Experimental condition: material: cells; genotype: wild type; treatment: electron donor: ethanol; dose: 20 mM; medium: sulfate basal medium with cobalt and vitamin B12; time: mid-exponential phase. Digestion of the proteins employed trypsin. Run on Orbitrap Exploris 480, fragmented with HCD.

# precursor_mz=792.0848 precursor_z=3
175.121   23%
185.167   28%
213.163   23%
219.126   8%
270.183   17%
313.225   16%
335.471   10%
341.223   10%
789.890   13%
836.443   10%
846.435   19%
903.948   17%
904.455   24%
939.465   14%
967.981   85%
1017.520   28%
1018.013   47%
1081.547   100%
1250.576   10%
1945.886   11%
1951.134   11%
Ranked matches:
#1 VLGAVGADLTLVEWFERPMDR: 90%
Formula: C107H168N28O31S | Share of listed intensity explained: 89% | Backbone bonds with an ion: 9 of 20 | Observed mass: 2373.233 Da | Residues whose order the peaks leave open: V1-L2, T10-D20
Explained peaks: y1 (175.12), a2 (185.17), b2 (213.16), b3 (270.18), a4 (313.23), b4 (341.22), y12^2 (789.89), y13^2 (846.44), y14^2 (903.95), y14^2 iso1 (904.46), y15^2 (939.47), y16^2 (967.98), y17^2 (1017.52), y17^2 iso1 (1018.01), y19^2 (1081.55)